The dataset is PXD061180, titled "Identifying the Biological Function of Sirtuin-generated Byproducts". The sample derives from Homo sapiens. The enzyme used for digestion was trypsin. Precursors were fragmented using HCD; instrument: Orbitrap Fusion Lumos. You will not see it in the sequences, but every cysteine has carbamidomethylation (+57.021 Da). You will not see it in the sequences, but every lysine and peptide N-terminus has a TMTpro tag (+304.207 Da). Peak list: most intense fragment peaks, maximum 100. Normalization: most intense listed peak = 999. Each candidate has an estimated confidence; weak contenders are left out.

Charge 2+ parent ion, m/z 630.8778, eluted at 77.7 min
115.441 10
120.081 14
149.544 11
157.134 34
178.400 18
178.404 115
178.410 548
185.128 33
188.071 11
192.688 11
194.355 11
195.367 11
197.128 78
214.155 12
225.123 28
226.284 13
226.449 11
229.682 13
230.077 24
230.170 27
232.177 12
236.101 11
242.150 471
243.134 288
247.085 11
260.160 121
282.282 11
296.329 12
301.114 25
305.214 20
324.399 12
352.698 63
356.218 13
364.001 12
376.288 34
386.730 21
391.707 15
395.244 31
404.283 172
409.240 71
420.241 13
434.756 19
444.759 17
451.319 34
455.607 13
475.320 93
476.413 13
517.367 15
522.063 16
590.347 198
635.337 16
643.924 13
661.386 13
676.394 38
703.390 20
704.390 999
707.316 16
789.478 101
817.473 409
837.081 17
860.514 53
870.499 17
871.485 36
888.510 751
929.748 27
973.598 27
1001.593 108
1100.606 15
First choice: VADNLAIQL - firm
Monoisotopic mass: 1259.7410 Da
Precursor error: +0.0 ppm
Matched intensity: 73%
Backbone bonds with an ion: 7 of 8
Protein: Interleukin enhancer-binding factor 3 (ILF3, Q12906)
Residues: 128-136
Observed mass: 1259.741 Da
Termini: one end was not made by the enzyme
Order not shown by the fragments: Q8-L9
Peak labels: internal LA-CO = 157.13 | internal LA = 185.13 | internal DN = 230.08 | y2-H2O+ = 242.15 | y2-NH3+ = 243.13 | y2+ = 260.16 | internal ADN = 301.11 | intact tag = 305.21 | y3-NH3+ = 356.22 | a1+ = 376.29 | b1+ = 404.28 | b2+ = 475.32 | b3+ = 590.35 | a4+ = 676.39 | b4+ = 704.39 | a5+ = 789.48 | b5+ = 817.47 | a6+ = 860.51 | b6-H2O+ = 870.50 | b6-NH3+ = 871.49 | b6+ = 888.51 | a7+ = 973.60 | b7+ = 1001.59